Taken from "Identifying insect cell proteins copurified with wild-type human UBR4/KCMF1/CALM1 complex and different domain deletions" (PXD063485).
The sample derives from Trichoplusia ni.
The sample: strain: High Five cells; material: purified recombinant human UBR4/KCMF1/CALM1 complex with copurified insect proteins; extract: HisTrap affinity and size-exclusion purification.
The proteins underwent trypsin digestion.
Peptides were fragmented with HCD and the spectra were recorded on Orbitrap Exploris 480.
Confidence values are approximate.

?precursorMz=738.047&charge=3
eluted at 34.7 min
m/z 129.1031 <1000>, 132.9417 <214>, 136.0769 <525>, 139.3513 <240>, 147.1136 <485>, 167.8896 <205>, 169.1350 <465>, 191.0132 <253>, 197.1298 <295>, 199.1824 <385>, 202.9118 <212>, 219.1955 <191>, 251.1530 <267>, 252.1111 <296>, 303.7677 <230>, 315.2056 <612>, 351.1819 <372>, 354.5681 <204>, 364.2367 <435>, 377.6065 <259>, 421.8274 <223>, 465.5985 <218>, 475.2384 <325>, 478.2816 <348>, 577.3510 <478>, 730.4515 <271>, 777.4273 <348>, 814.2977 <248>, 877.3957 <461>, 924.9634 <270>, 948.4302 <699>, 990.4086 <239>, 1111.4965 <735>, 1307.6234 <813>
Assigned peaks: y1 at 147.1136, y3 at 315.2056, y4 at 475.2384, y7 at 877.3957, y8 at 948.4302, y9 at 1111.4965, y11 at 1307.6234, y16++ at 924.9634, b3 at 364.2367, b4 at 478.2816, b5 at 577.3510, b7 at 777.4273, y1-H2O at 129.1031, a2 at 199.1824, internal PV-CO at 169.1350, internal PV at 197.1298, internal IH at 251.1530, internal HN at 252.1111, internal HNV at 351.1819, imm. Y at 136.0769
Possible identities:
1) LIHNVAEKPVYAC(cam)ELC(cam)PAK, probability 0.99
Modifications: carbamidomethylation on C13 and carbamidomethylation on C16
Matched intensity: 75%
From protein: Transcriptional repressor CTCFL-like (LOC113503682, A0A7E5WLA4)
Residues: 344-362
Observed mass: 2211.119 Da